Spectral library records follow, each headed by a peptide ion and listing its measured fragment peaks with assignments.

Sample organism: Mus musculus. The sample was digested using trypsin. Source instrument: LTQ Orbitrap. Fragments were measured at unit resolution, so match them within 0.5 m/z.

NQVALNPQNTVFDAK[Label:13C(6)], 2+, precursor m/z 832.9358
-----
243.13 [3.69%] (b(2))
339.25 [5.56%] (y(3))
342.22 [9.94%] (b(3))
393.39 [4.42%]
396.36 [2.12%] (b(4)-NH3)
413.17 [7.04%] (b(4))
485.22 [3.31%]
486.23 [15.09%] (y(4))
492.15 [7.67%]
508.52 [2.19%]
509.32 [5.68%] (b(5)-NH3)
526.34 [11.85%] (b(5))
581.92 [2.60%]
585.38 [3.79%] (y(5))
589.04 [2.13%]
605.53 [3.45%]
606.36 [10.35%]
608.53 [2.11%]
622.53 [4.24%]
623.39 [14.83%] (b(6)-NH3)
640.37 [16.99%] (b(6))
686.44 [5.03%] (y(6))
695.50 [2.41%]
711.92 [4.97%] (y(13)++)
775.79 [3.03%]
781.44 [1.98%]
789.54 [5.82%]
790.57 [3.53%]
800.38 [5.61%] (y(7))
802.18 [2.55%]
810.70 [4.37%]
814.25 [3.58%]
815.31 [17.21%]
816.16 [12.35%]
823.33 [6.70%]
824.15 [6.52%]
865.39 [2.33%] (b(8))
966.53 [4.82%]
967.51 [2.98%]
968.52 [2.50%]
979.35 [2.14%] (b(9))
1008.50 [3.46%] (y(9)-NH3)
1024.30 [7.76%]
1025.47 [100.00%] (y(9))
1080.31 [2.39%]
1104.68 [3.94%]
1121.21 [2.20%]
1121.95 [2.22%]
1122.84 [2.11%]
1139.03 [17.97%]
1139.66 [49.00%] (y(10))
1144.46 [4.68%]
1161.57 [2.66%] (b(11)-H2O)
1162.62 [3.98%] (b(11)-NH3)
1179.59 [10.11%] (b(11))
1252.49 [24.55%] (y(11))
1262.99 [2.13%]
1309.62 [2.91%] (b(12)-NH3)
1322.74 [3.15%]
1323.73 [22.29%] (y(12))
1326.45 [7.56%]
1422.69 [8.14%] (y(13))
1441.50 [5.47%] (b(13))
1512.65 [4.46%] (b(14))
-----
Posterior probability: 0.99